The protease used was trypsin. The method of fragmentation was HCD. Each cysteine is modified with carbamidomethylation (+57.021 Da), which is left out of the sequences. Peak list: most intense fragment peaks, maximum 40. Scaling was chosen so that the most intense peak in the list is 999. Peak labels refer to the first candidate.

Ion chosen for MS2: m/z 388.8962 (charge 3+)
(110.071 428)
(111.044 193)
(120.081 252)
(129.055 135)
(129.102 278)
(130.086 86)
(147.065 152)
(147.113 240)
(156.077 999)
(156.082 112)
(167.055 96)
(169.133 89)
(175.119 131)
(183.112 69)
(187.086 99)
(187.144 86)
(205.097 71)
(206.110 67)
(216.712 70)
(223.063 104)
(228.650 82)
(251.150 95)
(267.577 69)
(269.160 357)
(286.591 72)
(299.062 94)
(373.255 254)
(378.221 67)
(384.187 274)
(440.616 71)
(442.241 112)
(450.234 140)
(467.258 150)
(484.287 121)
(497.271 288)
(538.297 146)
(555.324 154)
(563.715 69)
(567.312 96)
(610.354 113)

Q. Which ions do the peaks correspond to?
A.
110.071  immonium H
156.077  y1
251.150  y2-H2O
269.160  y2
384.187  y3
467.258  b4-NH3
484.287  b4
497.271  y4
538.297  b5-NH3
555.324  b5
610.354  y5

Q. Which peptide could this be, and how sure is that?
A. KLNQALLDLH (very high, 99%)

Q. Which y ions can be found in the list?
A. y1, y2, y3, y4 and y5.

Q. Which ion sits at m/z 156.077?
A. Assignment for m/z 156.077: y1, i.e. the last residue (H), charge 1+.

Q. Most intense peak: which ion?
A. Ion: y1. m/z: 156.077. Corresponds to the last residue (H), charge 1+.

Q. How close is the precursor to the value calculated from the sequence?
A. From the calculated m/z, 388.8960, an error of +0.4 ppm follows.